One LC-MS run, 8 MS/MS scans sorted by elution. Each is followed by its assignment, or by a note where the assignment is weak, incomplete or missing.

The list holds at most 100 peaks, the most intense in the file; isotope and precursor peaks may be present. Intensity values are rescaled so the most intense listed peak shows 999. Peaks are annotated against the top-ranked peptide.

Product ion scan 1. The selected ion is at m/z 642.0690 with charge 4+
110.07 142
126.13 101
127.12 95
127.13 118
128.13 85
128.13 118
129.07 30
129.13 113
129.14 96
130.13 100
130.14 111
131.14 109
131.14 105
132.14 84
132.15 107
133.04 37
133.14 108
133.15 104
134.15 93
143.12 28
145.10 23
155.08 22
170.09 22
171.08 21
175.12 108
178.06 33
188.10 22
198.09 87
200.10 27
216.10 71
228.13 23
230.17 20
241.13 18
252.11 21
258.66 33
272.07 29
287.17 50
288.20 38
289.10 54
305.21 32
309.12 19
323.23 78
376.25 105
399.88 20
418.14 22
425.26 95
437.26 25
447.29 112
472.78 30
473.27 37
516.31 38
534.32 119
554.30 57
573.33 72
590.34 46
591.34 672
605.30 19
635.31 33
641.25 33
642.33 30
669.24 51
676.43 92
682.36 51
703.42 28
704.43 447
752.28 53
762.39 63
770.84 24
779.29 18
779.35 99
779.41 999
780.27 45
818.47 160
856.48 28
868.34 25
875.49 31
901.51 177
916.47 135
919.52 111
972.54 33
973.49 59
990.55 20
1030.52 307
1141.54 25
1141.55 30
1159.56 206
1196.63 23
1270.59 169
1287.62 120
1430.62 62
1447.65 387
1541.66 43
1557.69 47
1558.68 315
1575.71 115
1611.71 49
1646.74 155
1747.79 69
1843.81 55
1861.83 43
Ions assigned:
y1 +R: 175.12
y2 +L: 288.20
y3 +H: 425.26
y4 +E: 554.30
y5 +Q: 682.36
y6 +P: 779.41
y7 +H: 916.47
y8 +G: 973.49
y9 +G: 1030.52
y10 +E: 1159.56
y11 +Q: 1287.62
y12 +C(cam): 1447.65
y13 +Q: 1575.71
y14 +A: 1646.74
y15 +T: 1747.79
y16 +N: 1861.83
b1 +(tmtpro)-A: 376.25
b2 +A: 447.29
b3 +S: 534.32
b4 +G: 591.34
b5 +L: 704.43
b6 +N: 818.47
b7 +T: 919.52
b8 +A: 990.55
y6-NH3: 762.39
y10-H2O: 1141.55
y11-NH3: 1270.59
y11-H2O++: 635.31
y12-NH3: 1430.62
y13-H2O: 1557.69
y13-NH3: 1558.68
y13-H2O++: 779.35
y16-H2O: 1843.81
b3-H2O: 516.31
b4-H2O: 573.33
b7-H2O: 901.51
b8-H2O: 972.54
a5: 676.43
internal NT-CO: 188.10
internal NT-H2O: 198.09
internal AQ: 200.10
internal NT: 216.10
internal LN: 228.13
internal GGH: 252.11
internal QC(cam): 289.10
internal C(cam)QE: 418.14
internal PQEHL: 605.30
immonium H: 110.07
immonium C(cam): 133.04
whole tag: 305.21
reporter: 126.13
reporter: 127.12
reporter: 127.13
reporter: 128.13
reporter: 128.13
reporter: 129.13
reporter: 129.14
reporter: 130.13
reporter: 130.14
reporter: 131.14
reporter: 131.14
reporter: 132.14
reporter: 132.15
reporter: 133.14
reporter: 133.15
reporter: 134.15
Likeliest peptide: (tmtpro)-AASGLNTAQC(cam)QEGGHPQEHLR, 99%
Molecular formula: C99[13C]7H170N34[15N]2O36S
Monoisotopic mass: 2564.2475 Da
Precursor mass error: -0.2 ppm
Backbone bonds with an ion: 20 of 20
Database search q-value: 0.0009
Protein match: Adenylate cyclase type 9 (Adcy9, M0R5U4)

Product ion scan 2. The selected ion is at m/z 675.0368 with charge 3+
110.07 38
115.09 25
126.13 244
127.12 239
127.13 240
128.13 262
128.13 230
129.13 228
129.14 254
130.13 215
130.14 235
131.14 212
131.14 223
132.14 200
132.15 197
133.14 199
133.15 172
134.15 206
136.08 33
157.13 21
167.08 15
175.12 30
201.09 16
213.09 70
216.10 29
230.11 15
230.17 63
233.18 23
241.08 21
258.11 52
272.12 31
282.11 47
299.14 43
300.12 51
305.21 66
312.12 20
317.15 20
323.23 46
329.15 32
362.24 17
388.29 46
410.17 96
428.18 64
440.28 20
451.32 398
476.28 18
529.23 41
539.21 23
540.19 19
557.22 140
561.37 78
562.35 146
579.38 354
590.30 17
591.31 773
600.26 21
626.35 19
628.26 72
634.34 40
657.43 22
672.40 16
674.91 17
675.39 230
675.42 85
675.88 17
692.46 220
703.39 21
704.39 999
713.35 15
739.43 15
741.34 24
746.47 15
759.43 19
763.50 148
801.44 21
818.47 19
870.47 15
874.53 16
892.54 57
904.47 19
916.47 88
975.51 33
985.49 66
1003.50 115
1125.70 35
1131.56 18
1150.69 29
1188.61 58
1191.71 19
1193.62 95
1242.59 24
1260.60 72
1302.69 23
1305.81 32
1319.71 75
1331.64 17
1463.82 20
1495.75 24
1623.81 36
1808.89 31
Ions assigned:
y1 +K(tmtpro): 451.32
y2 +Q: 579.38
y3 +L: 692.46
y4 +A: 763.50
y5 +E: 892.54
y9: 1319.71
b1 +(tmtpro)-G: 362.24
b3 +GG: 476.28
b4 +D: 591.31
b5 +L: 704.39
b6 +P: 801.44
b7 +N(deam): 916.47
b8 +S: 1003.50
b9 +Q: 1131.56
b10 +E: 1260.60
b11 +A: 1331.64
y2-H2O: 561.37
y2-NH3: 562.35
y4-NH3: 746.47
y5-H2O: 874.53
y9-NH3: 1302.69
b8-H2O: 985.49
b10-H2O: 1242.59
a8: 975.51
internal EA: 201.09
internal PN(deam): 213.09
internal SQ: 216.10
internal QE-CO: 230.11
internal QE: 258.11
internal PN(deam)S-H2O: 282.11
internal PN(deam)S: 300.12
internal QEA: 329.15
internal PN(deam)SQ: 428.18
internal PN(deam)SQE: 557.22
internal PN(deam)SQEA: 628.26
whole tag: 305.21
reporter: 126.13
reporter: 127.12
reporter: 127.13
reporter: 128.13
reporter: 128.13
reporter: 129.13
reporter: 129.14
reporter: 130.13
reporter: 130.14
reporter: 131.14
reporter: 131.14
reporter: 132.14
reporter: 132.15
reporter: 133.14
reporter: 133.15
reporter: 134.15
Likeliest peptide: (tmtpro)-GGGDLPN(deam)SQEALQK(tmtpro), 99%
Molecular formula: C74[13C]14H145N19[15N]4O30
Monoisotopic mass: 2022.0879 Da
Precursor mass error: +0.3 ppm
Backbone bonds with an ion: 12 of 13
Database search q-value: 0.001

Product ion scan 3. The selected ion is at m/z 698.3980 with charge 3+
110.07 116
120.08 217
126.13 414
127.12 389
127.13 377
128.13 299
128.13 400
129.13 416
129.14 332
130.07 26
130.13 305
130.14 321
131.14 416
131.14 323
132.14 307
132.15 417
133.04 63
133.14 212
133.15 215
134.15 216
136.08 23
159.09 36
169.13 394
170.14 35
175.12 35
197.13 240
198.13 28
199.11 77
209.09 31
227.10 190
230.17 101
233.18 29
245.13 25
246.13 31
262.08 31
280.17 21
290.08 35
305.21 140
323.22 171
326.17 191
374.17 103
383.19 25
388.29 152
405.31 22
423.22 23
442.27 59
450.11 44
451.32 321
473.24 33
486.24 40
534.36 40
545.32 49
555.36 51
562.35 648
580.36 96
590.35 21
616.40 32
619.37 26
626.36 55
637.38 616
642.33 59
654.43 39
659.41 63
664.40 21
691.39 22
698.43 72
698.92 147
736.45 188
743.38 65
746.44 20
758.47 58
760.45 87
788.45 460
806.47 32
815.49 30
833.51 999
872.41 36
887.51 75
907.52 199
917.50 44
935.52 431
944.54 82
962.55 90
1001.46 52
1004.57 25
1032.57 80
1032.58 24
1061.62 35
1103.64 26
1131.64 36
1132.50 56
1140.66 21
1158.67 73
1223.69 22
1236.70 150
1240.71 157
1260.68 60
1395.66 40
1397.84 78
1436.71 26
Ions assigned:
y1 +K(tmtpro): 451.32
y2 +E: 580.36
y3 +G: 637.38
y4 +V: 736.45
y5 +P: 833.51
y6 +E: 962.55
y7 +V: 1061.62
y8 +P: 1158.67
b2 +K(tmtpro)E: 562.35
b3 +P: 659.41
b4 +E: 788.45
b5 +F: 935.52
b6 +P: 1032.57
b7 +V: 1131.64
b8 +E: 1260.68
y3-H2O: 619.37
y5-H2O: 815.49
y6-H2O: 944.54
y8-H2O: 1140.66
b2-NH3: 545.32
b5-H2O: 917.50
a1: 405.31
a2: 534.36
a4: 760.45
a5: 907.52
a6: 1004.57
a7: 1103.64
internal PV-CO: 169.13
internal PV: 197.13
internal EP-CO: 199.11
internal EP-H2O: 209.09
internal EP: 227.10
internal FP: 245.13
internal PVE: 326.17
internal PEF: 374.17
internal EPVG: 383.19
internal PVEP: 423.22
internal EFPV: 473.24
immonium F: 120.08
whole tag: 305.21
reporter: 126.13
reporter: 127.12
reporter: 127.13
reporter: 128.13
reporter: 128.13
reporter: 129.13
reporter: 129.14
reporter: 130.13
reporter: 130.14
reporter: 131.14
reporter: 131.14
reporter: 132.14
reporter: 132.15
reporter: 133.14
reporter: 133.15
reporter: 134.15
internal PV-CO iso1: 170.14
internal PV iso1: 198.13
Likeliest peptide: K(tmtpro)EPEFPVEPVGEK(tmtpro), 99%
Molecular formula: C84[13C]14H155N17[15N]4O28
Monoisotopic mass: 2092.1702 Da
Precursor mass error: +1.0 ppm
Backbone bonds with an ion: 11 of 12
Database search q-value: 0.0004
Protein match: Rho-associated protein kinase 2 (Rock2, Q62868)

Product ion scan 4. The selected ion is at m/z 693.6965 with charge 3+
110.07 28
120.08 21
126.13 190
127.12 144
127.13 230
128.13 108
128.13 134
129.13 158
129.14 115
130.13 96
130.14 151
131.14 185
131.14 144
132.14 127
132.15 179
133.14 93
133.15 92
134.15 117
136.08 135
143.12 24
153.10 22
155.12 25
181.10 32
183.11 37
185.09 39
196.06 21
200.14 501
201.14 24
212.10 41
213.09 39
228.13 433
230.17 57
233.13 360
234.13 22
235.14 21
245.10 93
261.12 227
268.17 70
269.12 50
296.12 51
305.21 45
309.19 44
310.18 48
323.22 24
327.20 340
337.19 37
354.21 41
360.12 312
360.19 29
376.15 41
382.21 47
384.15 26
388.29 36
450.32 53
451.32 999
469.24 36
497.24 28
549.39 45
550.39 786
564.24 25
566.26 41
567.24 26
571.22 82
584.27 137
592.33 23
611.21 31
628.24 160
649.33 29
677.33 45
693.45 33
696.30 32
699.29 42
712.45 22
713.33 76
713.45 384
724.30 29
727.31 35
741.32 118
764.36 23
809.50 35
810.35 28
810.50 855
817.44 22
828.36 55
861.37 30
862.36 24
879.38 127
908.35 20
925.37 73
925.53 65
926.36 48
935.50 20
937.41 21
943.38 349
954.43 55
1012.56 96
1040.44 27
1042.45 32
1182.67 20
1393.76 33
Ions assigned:
y1 +K(tmtpro): 451.32
y2 +V: 550.39
y3 +Y: 713.45
y4 +P: 810.50
y5 +D: 925.53
y6 +S: 1012.56
y8 +GL: 1182.67
y10 +PN: 1393.76
b2 +NL: 228.13
b3 +V: 327.20
b9: 954.43
b3-H2O: 309.19
b3-NH3: 310.18
b9-NH3: 937.41
a2: 200.14
internal DP-CO: 185.09
internal PN: 212.10
internal DP: 213.09
internal PY-CO: 233.13
internal PM(ox): 245.10
internal PY: 261.12
internal PNG: 269.12
internal PM(ox)D: 360.12
internal PYV: 360.19
internal DPY: 376.15
internal PNGL: 382.21
internal DPNG: 384.15
internal PNGLS: 469.24
internal PM(ox)DPN: 571.22
internal PNGLSD: 584.27
internal PM(ox)DPNG: 628.24
immonium Y: 136.08
whole tag: 305.21
reporter: 126.13
reporter: 127.12
reporter: 127.13
reporter: 128.13
reporter: 128.13
reporter: 129.13
reporter: 129.14
reporter: 130.13
reporter: 130.14
reporter: 131.14
reporter: 131.14
reporter: 132.14
reporter: 132.15
reporter: 133.14
reporter: 133.15
reporter: 134.15
a2 iso1: 201.14
internal PY-CO iso1: 234.13
Likeliest peptide: NLVPM(ox)DPNGLSDPYVK(tmtpro), 85% or NLVP(ox)MDPNGLSDPYVK(tmtpro), 10%
The fragments leave the site open.
Molecular formula: C86[13C]7H148N20[15N]2O29S
Monoisotopic mass: 2078.0679 Da
Precursor mass error: -0.1 ppm
Backbone bonds with an ion: 11 of 15
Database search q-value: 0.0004

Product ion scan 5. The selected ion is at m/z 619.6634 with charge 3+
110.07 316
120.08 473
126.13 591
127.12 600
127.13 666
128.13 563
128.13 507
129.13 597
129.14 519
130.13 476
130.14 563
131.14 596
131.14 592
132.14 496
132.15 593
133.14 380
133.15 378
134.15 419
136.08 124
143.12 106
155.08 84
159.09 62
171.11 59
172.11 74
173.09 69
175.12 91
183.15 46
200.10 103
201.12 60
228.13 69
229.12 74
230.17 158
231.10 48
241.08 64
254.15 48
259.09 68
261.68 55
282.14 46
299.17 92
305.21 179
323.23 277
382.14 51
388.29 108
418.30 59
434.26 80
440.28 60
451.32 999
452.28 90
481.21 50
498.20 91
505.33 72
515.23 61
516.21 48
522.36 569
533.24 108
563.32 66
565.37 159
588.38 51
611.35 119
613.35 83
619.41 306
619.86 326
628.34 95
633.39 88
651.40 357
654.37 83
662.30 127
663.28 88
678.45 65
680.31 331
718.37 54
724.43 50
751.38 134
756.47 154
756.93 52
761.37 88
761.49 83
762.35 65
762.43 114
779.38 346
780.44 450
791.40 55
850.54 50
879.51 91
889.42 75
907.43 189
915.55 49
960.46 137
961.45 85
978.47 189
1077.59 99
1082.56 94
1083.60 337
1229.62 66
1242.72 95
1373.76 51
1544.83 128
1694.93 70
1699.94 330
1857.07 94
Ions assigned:
y1 +K(tmtpro): 451.32
y2 +A: 522.36
y2++: 261.68
y3 +E: 651.40
y4 +E: 780.44
y5 +V: 879.51
b2 +QA: 200.10
b3 +V: 299.17
b5 +SM(ox): 533.24
b6 +F: 680.31
b7 +V: 779.38
b8 +Q: 907.43
b9 +A: 978.47
y2-NH3: 505.33
y3-H2O: 633.39
y4-H2O: 762.43
y9-NH3++: 654.37
b3-NH3: 282.14
b5-H2O: 515.23
b5-NH3: 516.21
b6-H2O: 662.30
b6-NH3: 663.28
b7-H2O: 761.37
b7-NH3: 762.35
b8-H2O: 889.42
b9-H2O: 960.46
b9-NH3: 961.45
a2: 172.11
a7: 751.38
internal AV-CO: 143.12
internal AV: 171.11
internal VE-CO: 201.12
internal VQ: 228.13
internal VE: 229.12
internal EE-CO: 231.10
internal EE-H2O: 241.08
internal EE: 259.09
internal SM(ox)F: 382.14
internal VSM(ox)F: 481.21
immonium F: 120.08
whole tag: 305.21
reporter: 126.13
reporter: 127.12
reporter: 127.13
reporter: 128.13
reporter: 128.13
reporter: 129.13
reporter: 129.14
reporter: 130.13
reporter: 130.14
reporter: 131.14
reporter: 131.14
reporter: 132.14
reporter: 132.15
reporter: 133.14
reporter: 133.15
reporter: 134.15
Likeliest peptide: QAVSM(ox)FVQAVEEAK(tmtpro), 99%
Molecular formula: C75[13C]7H134N18[15N]2O26S
Monoisotopic mass: 1855.9674 Da
Precursor mass error: +0.5 ppm
Backbone bonds with an ion: 11 of 13
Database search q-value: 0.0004
Protein match: Alpha-aminoadipic semialdehyde dehydrogenase (Aldh7a1, Q64057)

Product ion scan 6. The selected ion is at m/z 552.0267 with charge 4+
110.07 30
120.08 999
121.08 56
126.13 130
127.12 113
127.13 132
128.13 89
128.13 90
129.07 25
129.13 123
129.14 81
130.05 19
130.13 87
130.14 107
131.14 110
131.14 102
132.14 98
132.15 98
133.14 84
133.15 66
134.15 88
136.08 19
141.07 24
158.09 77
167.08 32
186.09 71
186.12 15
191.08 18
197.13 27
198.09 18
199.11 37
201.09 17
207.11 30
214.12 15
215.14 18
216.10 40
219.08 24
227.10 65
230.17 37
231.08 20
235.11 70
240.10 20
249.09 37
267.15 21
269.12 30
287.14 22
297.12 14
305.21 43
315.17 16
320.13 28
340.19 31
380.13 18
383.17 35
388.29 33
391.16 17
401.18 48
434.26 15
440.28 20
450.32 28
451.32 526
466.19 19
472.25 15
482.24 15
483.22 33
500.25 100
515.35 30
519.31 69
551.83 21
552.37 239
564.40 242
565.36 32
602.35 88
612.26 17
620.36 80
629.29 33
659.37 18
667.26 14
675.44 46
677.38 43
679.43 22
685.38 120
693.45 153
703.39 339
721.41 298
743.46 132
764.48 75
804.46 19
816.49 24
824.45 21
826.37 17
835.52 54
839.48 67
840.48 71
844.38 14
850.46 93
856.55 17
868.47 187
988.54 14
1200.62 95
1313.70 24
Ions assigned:
y1 +K(tmtpro): 451.32
y2 +I: 564.40
y3 +E: 693.45
y4 +A: 764.48
y5 +A: 835.52
b2 +NA: 186.09
b3 +T: 287.14
b4 +N: 401.18
b5 +V: 500.25
b6 +E: 629.29
b8 +QS: 844.38
y3-H2O: 675.44
b3-H2O: 269.12
b4-H2O: 383.17
b5-H2O: 482.24
b5-NH3: 483.22
b6-NH3: 612.26
b8-H2O: 826.37
a2: 158.09
a5: 472.25
internal NV-CO: 186.12
internal TN-H2O: 198.09
internal AE: 201.09
internal SF-CO: 207.11
internal NV: 214.12
internal TN: 216.10
internal M(ox)T-H2O: 231.08
internal SF: 235.11
internal M(ox)T: 249.09
internal TNV: 315.17
internal M(ox)TM: 380.13
immonium F: 120.08
whole tag: 305.21
reporter: 126.13
reporter: 127.12
reporter: 127.13
reporter: 128.13
reporter: 128.13
reporter: 129.13
reporter: 129.14
reporter: 130.13
reporter: 130.14
reporter: 131.14
reporter: 131.14
reporter: 132.14
reporter: 132.15
reporter: 133.14
reporter: 133.15
reporter: 134.15
immonium F iso1: 121.08
Likeliest peptide: NATNVEQSFM(ox)TMAAEIK(tmtpro), 85% or NATNVEQSFMTM(ox)AAEIK(tmtpro), 10%
The fragments leave the site open.
Molecular formula: C87[13C]7H154N22[15N]2O32S2
Monoisotopic mass: 2204.0778 Da
Precursor mass error: -0.0 ppm
Backbone bonds with an ion: 11 of 16

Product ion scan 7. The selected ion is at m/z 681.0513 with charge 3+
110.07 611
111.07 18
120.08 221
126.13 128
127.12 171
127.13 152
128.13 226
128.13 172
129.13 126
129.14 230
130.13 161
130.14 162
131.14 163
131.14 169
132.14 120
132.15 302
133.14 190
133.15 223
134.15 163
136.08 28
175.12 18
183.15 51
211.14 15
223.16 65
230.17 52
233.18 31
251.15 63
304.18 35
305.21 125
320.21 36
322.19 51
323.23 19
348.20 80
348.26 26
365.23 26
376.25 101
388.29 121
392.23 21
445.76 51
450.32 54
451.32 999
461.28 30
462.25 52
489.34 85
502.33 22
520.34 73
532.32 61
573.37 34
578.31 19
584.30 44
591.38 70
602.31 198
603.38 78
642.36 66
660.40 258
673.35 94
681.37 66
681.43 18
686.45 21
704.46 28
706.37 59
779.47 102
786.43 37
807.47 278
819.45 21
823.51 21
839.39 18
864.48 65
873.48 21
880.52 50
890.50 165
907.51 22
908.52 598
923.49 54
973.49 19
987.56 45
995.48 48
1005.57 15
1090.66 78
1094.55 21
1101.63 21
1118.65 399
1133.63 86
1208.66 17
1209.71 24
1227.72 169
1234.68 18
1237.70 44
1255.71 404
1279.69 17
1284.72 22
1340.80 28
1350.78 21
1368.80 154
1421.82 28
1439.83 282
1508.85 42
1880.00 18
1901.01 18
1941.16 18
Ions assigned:
y1 +K(tmtpro): 451.32
y2 +C(triox): 602.31
y3 +A: 673.35
y4 +I: 786.43
y5 +H: 923.49
y5++: 462.25
y7 +PL: 1133.63
y8 +T: 1234.68
b1 +(tmtpro)-A: 376.25
b2 +L: 489.34
b3 +N: 603.38
b4 +G: 660.40
b5 +F: 807.47
b6 +T: 908.52
b7 +P: 1005.57
b8 +L: 1118.65
b9 +H: 1255.71
b10 +I: 1368.80
b11 +A: 1439.83
y2-H2O: 584.30
b6-H2O: 890.50
b7-H2O: 987.56
b8-NH3: 1101.63
b9-H2O: 1237.70
b10-H2O: 1350.78
b11-H2O: 1421.82
a1: 348.26
a5: 779.47
a6: 880.52
a8: 1090.66
a9: 1227.72
a10: 1340.80
internal PL-CO: 183.15
internal PL: 211.14
internal LH-CO: 223.16
internal LH: 251.15
internal HIA: 322.19
internal PLH: 348.20
internal PLHI: 461.28
internal PLHIA: 532.32
immonium H: 110.07
immonium F: 120.08
whole tag: 305.21
reporter: 126.13
reporter: 127.12
reporter: 127.13
reporter: 128.13
reporter: 128.13
reporter: 129.13
reporter: 129.14
reporter: 130.13
reporter: 130.14
reporter: 131.14
reporter: 131.14
reporter: 132.14
reporter: 132.15
reporter: 133.14
reporter: 133.15
reporter: 134.15
immonium H iso1: 111.07
Likeliest peptide: (tmtpro)-ALNGFTPLHIAC(triox)K(tmtpro), 90%
Molecular formula: C79[13C]14H151N19[15N]4O25S
Monoisotopic mass: 2040.1323 Da
Precursor mass error: -0.1 ppm
Backbone bonds with an ion: 12 of 12
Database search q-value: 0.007

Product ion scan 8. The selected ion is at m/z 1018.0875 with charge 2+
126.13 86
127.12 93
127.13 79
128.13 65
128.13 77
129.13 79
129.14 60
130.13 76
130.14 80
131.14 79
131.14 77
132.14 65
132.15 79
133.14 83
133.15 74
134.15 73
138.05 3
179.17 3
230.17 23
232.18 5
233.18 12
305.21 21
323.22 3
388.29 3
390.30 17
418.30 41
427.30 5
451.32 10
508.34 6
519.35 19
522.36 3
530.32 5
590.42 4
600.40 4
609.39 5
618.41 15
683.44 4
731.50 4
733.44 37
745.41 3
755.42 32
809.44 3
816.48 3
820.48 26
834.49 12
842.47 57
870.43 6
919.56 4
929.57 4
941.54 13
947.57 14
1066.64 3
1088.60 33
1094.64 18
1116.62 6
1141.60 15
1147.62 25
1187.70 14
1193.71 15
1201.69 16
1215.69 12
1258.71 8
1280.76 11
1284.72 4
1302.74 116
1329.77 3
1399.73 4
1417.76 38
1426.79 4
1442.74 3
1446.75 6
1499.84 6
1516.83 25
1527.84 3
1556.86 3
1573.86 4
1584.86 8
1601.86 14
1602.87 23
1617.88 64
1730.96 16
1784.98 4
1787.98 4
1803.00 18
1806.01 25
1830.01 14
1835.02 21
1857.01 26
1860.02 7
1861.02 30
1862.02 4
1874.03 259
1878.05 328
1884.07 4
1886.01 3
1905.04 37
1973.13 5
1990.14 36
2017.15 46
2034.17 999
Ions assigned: no ion series assigned
Likeliest peptide: unidentified

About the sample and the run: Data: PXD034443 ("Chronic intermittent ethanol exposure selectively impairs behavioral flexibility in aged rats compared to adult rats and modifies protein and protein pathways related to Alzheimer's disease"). organism=Rattus norvegicus. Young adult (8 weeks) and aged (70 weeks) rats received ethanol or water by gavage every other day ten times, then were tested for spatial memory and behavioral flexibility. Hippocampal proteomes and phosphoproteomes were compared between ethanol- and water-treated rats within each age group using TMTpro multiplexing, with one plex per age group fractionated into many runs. Recorded for this sample: material: hippocampus; time: young adult (8 weeks old at start); tmt mix: ethanol gavage and water gavage rats; fraction: 15. The protein sample was treated with trypsin for digestion. Spectra from Q Exactive HF.